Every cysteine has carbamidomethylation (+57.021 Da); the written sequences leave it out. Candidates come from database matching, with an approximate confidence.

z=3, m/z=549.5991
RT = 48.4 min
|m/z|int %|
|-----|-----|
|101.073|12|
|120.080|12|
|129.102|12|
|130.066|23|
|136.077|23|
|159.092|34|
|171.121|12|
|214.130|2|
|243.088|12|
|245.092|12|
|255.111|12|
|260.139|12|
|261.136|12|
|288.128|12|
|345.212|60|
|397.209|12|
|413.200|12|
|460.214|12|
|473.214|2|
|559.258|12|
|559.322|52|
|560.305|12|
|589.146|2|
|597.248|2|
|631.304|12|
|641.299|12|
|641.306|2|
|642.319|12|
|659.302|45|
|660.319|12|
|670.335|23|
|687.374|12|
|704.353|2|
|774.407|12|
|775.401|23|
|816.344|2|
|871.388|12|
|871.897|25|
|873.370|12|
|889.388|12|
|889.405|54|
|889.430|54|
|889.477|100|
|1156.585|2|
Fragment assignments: {"345.212": "y3", "889.430": "y8", "559.322": "y5", "659.302": "b5", "159.092": "immonium W", "670.335": "y6-NH3", "101.073": "immonium Q", "129.102": "y1-H2O", "260.139": "a2", "288.128": "b2", "413.200": "internal VDPT", "631.304": "a5", "641.299": "b5-H2O", "687.374": "y6", "774.407": "y7", "871.388": "y8-H2O", "873.370": "b7", "473.214": "b4", "1156.585": "y10-H2O"}
ID: TWANWVDSQVDPTK
Estimated confidence: confident
Molecular formula: C74H107N19O24
Theoretical neutral mass: 1645.7736 Da
Bonds covered: 8 of 13
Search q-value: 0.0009
Residues whose order the peaks leave open: T1-W2, A3-N4, V10-D11, P12-K14

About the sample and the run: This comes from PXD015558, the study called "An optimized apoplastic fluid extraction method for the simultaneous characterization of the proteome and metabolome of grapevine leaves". This one is from Vitis vinifera. Conditions of this sample: material: leaf apoplastic fluid; extract: apoplastic proteins, methanol/ammonium acetate precipitated, in-gel trypsin digest. Protease used: trypsin. Tandem mass spectra were obtained on TripleTOF 6600.